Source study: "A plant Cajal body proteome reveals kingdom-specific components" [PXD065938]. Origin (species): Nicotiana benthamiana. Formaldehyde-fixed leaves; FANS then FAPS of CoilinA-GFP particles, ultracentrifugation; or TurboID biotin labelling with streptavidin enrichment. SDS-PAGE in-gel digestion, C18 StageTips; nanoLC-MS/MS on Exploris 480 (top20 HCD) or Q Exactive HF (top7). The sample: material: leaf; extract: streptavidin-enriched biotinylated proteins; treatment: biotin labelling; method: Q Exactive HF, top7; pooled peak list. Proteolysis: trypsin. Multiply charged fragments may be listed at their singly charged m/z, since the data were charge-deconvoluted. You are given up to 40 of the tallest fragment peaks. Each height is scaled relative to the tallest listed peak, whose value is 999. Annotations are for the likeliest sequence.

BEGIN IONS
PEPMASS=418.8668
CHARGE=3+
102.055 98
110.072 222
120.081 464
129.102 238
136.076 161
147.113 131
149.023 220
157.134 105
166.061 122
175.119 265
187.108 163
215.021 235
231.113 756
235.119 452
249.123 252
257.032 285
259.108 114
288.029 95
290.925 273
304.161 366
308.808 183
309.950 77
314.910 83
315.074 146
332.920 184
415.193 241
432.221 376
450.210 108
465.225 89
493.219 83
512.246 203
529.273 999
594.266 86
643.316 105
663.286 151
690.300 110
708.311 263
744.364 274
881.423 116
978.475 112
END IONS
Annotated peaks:
102.055 a1
110.072 imm. H
120.081 imm. F
175.119 y1
235.119 internal PH
249.123 a2
259.108 b2-18
304.161 y2
415.193 y3-17
432.221 y3
450.210 internal PHTN
493.219 b4-18
512.246 y4-17
529.273 y4
594.266 b5-18
643.316 y5
708.311 b6-18
744.364 y6
881.423 y7
978.475 y8
Rank 1: EFPHTNPQER [very high]
Modified residues: none
Molecular formula: C54H79N17O18
Calculated mass: 1253.5789 Da
Precursor error: -0.3 ppm
Intensity explained: 58%
Order taken from the database: E1-F2